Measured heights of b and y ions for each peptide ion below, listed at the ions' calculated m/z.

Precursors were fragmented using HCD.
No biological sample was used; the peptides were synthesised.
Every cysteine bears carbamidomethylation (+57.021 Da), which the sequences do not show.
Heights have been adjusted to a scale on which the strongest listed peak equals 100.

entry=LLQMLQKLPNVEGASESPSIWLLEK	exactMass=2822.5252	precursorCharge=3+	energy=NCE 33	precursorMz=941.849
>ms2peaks
147.113 <34.8%> y1
227.175 <53.3%> b2
276.155 <21.7%> y2
355.234 <100.0%> b3
389.239 <40.2%> y3
486.274 <39.1%> b4
493.289 <13.0%> y8^2+
502.324 <45.7%> y4
599.359 <26.1%> b5
688.403 <71.7%> y5
727.417 <21.7%> b6
801.487 <19.6%> y6
855.512 <16.3%> b7
888.519 <19.6%> y7
928.475 <12.0%> y17^2+
968.596 <82.6%> b8
985.572 <81.5%> y8
1072.604 <65.2%> y9
1179.692 <9.8%> b10
1201.646 <12.0%> y10
1288.678 <45.7%> y11
1416.737 <38.0%> y13
1545.780 <16.3%> y14

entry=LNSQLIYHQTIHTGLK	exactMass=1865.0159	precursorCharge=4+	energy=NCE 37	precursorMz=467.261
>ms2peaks
147.113 <80.0%> y1
228.134 <33.0%> b2
260.197 <12.0%> y2
317.218 <41.0%> y3
418.266 <75.0%> y4
517.791 <100.0%> y9^2+
555.325 <64.0%> y5
599.322 <44.0%> y10^2+
599.814 <10.0%> b10^2+
655.864 <15.0%> y11^2+
668.409 <22.0%> y6
712.406 <24.0%> y12^2+
769.457 <77.0%> y7
897.515 <75.0%> y8
1034.574 <40.0%> y9
1197.637 <13.0%> y10
1198.621 <14.0%> b10

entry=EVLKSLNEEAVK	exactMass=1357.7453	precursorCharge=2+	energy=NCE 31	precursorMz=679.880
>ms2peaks
147.113 <38.0%> y1
229.118 <52.0%> b2
246.181 <19.0%> y2
317.218 <16.0%> y3
342.202 <9.0%> b3
446.261 <10.0%> y4
470.297 <4.0%> b4
509.282 <39.0%> y9^2+
521.774 <5.0%> b9^2+
557.329 <9.0%> b5
565.824 <50.0%> y10^2+
575.304 <5.0%> y5
615.359 <12.0%> y11^2+
670.413 <2.0%> b6
689.346 <18.0%> y6
784.456 <2.0%> b7
802.430 <18.0%> y7
889.463 <100.0%> y8
913.499 <4.0%> b8
1017.557 <41.0%> y9
1042.542 <5.0%> b9
1113.579 <12.0%> b10
1130.642 <23.0%> y10
1212.647 <5.0%> b11

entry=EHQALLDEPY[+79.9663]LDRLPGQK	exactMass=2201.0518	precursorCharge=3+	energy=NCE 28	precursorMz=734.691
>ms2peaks
147.113 <16.0%> y1
267.109 <84.0%> b2
332.193 <4.0%> y3
349.719 <16.0%> y6^2+
395.167 <44.0%> b3
429.246 <53.0%> y4
466.204 <22.0%> b4
517.251 <3.0%> b9^2+
542.330 <4.0%> y5
579.289 <22.0%> b5
633.816 <85.0%> y10^2+
698.337 <23.0%> y11^2+
755.851 <52.0%> y12^2+
807.400 <14.0%> b7
812.393 <62.0%> y13^2+
868.935 <50.0%> y14^2+
887.414 <6.0%> b14^2+
904.453 <100.0%> y15^2+
926.542 <5.0%> y8
936.442 <16.0%> b8
968.482 <29.0%> y16^2+
1028.480 <4.0%> b17^2+
1266.624 <20.0%> y10
1510.694 <3.0%> y12

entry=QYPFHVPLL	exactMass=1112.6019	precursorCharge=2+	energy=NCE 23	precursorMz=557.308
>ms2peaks
132.102 <36.0%> y1
245.186 <10.0%> y2
292.129 <44.0%> b2
342.239 <82.0%> y3
386.692 <3.0%> b6^2+
411.747 <30.0%> y7^2+
435.219 <5.0%> b7^2+
441.307 <11.0%> y4
491.761 <14.0%> b8^2+
493.279 <2.0%> y8^2+
578.366 <5.0%> y5
673.309 <4.0%> b5
725.434 <2.0%> y6
772.378 <31.0%> b6
822.487 <100.0%> y7
869.430 <1.0%> b7
982.515 <8.0%> b8
985.551 <4.0%> y8

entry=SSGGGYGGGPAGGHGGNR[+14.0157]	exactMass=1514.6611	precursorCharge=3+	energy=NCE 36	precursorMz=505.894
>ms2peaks
175.071 <17.0%> b2
189.135 <8.0%> y1
232.093 <1.0%> b3
277.643 <12.0%> y5^2+
289.114 <2.0%> b4
303.178 <1.0%> y2
306.154 <5.0%> y6^2+
334.665 <21.0%> y7^2+
346.136 <3.0%> b5
360.199 <8.0%> y3
370.183 <11.0%> y8^2+
417.220 <46.0%> y4
418.710 <64.0%> y9^2+
447.220 <41.0%> y10^2+
475.731 <31.0%> y11^2+
504.242 <100.0%> y12^2+
554.279 <24.0%> y5
585.774 <12.0%> y13^2+
611.301 <32.0%> y6
614.284 <7.0%> y14^2+
642.795 <6.0%> y15^2+
668.322 <76.0%> y7
671.306 <6.0%> y16^2+
739.359 <31.0%> y8
836.412 <28.0%> y9
893.434 <10.0%> y10
950.455 <9.0%> y11
1007.477 <18.0%> y12

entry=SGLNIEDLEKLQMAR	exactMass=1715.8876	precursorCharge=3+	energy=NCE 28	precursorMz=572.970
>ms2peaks
145.061 <7.0%> b2
175.119 <3.0%> y1
246.156 <3.0%> y2
258.145 <15.0%> b3
372.188 <12.0%> b4
373.721 <4.0%> y6^2+
377.197 <6.0%> y3
438.242 <3.0%> y7^2+
485.272 <5.0%> b5
494.784 <10.0%> y8^2+
505.255 <11.0%> y4
552.298 <24.0%> y9^2+
616.819 <80.0%> y10^2+
618.339 <15.0%> y5
673.361 <57.0%> y11^2+
730.382 <100.0%> y12^2+
736.377 <3.0%> b13^2+
746.434 <8.0%> y6
786.924 <13.0%> y13^2+
815.435 <9.0%> y14^2+
875.477 <5.0%> y7
988.561 <2.0%> y8
1103.588 <3.0%> y9
1232.630 <3.0%> y10

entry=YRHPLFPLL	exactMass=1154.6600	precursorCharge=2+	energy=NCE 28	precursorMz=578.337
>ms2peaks
132.102 <2.0%> y1
245.186 <5.0%> y2
334.187 <7.0%> b5^2+
342.239 <51.0%> y3
407.722 <33.0%> b6^2+
456.248 <49.0%> b7^2+
457.231 <12.0%> b3
489.307 <17.0%> y4
512.790 <24.0%> b8^2+
554.283 <1.0%> b4
667.367 <30.0%> b5
699.444 <4.0%> y6
814.436 <100.0%> b6
836.503 <2.0%> y7
1024.573 <5.0%> b8

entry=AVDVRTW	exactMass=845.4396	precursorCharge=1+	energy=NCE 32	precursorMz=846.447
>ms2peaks
171.113 <2.0%> b2
205.097 <1.0%> y1
286.140 <14.0%> b3
306.145 <6.0%> y2
385.208 <2.0%> b4
462.246 <4.0%> y3
541.309 <9.0%> b5
561.314 <100.0%> y4
642.357 <3.0%> b6
676.341 <2.0%> y5

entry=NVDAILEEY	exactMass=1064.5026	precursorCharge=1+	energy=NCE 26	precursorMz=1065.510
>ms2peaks
182.081 <2.0%> y1
214.119 <12.0%> b2
311.124 <5.0%> y2
329.146 <17.0%> b3
400.183 <100.0%> b4
440.166 <4.0%> y3
513.267 <80.0%> b5
553.250 <9.0%> y4
626.351 <38.0%> b6
666.334 <6.0%> y5
737.372 <4.0%> y6
755.393 <30.0%> b7
852.399 <1.0%> y7
884.436 <23.0%> b8

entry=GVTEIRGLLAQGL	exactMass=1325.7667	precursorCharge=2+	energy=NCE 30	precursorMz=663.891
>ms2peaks
132.102 <25.0%> y1
157.097 <18.0%> b2
189.123 <43.0%> y2
258.145 <8.0%> b3
317.182 <31.0%> y3
387.187 <7.0%> b4
388.219 <17.0%> y4
413.743 <4.0%> b8^2+
470.285 <11.0%> b9^2+
500.271 <3.0%> b5
501.303 <8.0%> y5
505.803 <7.0%> b10^2+
598.343 <13.0%> b12^2+
656.373 <20.0%> b6
713.394 <6.0%> b7
826.478 <54.0%> b8
827.510 <26.0%> y8
939.562 <97.0%> b9
1010.599 <100.0%> b10
1069.636 <8.0%> y10
1138.658 <39.0%> b11
1170.684 <16.0%> y11
1195.679 <15.0%> b12

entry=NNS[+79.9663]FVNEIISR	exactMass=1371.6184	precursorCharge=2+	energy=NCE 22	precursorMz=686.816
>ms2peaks
175.119 <12.0%> y1
229.093 <32.0%> b2
262.151 <53.0%> y2
375.235 <49.0%> y3
396.091 <20.0%> b3
488.319 <29.0%> y4
543.160 <7.0%> b4
572.774 <3.0%> y9^2+
617.362 <23.0%> y5
642.228 <24.0%> b5
731.405 <100.0%> y6
756.271 <6.0%> b6
830.473 <50.0%> y7
885.314 <10.0%> b7
977.541 <36.0%> y8
998.398 <7.0%> b8
1111.482 <9.0%> b9
1144.540 <33.0%> y9